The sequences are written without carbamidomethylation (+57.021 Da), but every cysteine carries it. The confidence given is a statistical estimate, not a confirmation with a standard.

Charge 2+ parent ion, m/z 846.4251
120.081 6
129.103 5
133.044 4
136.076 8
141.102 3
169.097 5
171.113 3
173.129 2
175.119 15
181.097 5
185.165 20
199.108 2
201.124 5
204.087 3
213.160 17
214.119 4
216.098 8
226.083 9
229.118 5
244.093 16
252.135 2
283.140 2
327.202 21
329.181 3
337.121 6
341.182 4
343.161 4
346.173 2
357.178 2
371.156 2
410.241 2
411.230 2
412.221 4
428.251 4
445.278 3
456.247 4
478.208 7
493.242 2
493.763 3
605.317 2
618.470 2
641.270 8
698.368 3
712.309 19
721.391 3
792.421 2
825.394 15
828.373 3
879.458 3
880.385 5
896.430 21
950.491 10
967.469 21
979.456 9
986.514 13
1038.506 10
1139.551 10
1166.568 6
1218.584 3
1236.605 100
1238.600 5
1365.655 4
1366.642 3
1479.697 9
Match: IVNEPTAAAIAYGMDR
ID confidence: secure
Modifications: none | Chemical formula: C73H118N20O24S | Calculated monoisotopic mass: 1690.8349 Da | Precursor error: +0.5 ppm | Intensity explained: 73% | Bonds covered: 12 of 15 | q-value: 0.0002 | Species: Trypanosoma brucei | Neutral mass: 1690.836 Da
Peak annotations: 136.076: Y immonium; 171.113: PT-CO internal; 175.119: y1; 181.097: PT-H2O internal; 185.165: a2; 199.108: PT internal; 213.160: b2; 214.119: VN internal; 216.098: NE-CO internal; 226.083: NE-H2O internal; 244.093: NE internal; 327.202: b3; 341.182: PTAA internal; 343.161: VNE internal; 412.221: PTAAA internal; 428.251: a4; 456.247: b4; 478.208: y4; 641.270: y5; 712.309: y6; 825.394: y7; 896.430: y8; 967.469: y9; 1038.506: y10; 1139.551: y11; 1218.584: y12-H2O; 1236.605: y12; 1365.655: y13; 1479.697: y14

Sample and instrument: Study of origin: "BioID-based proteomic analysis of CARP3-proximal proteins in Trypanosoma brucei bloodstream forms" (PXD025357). Sample origin: Trypanosoma brucei. The sample: material: cells; time: bloodstream form. Digestion was done with trypsin. The spectra were recorded on Q Exactive. Where isotope peaks gave a fragment's charge, it was converted to its singly charged m/z.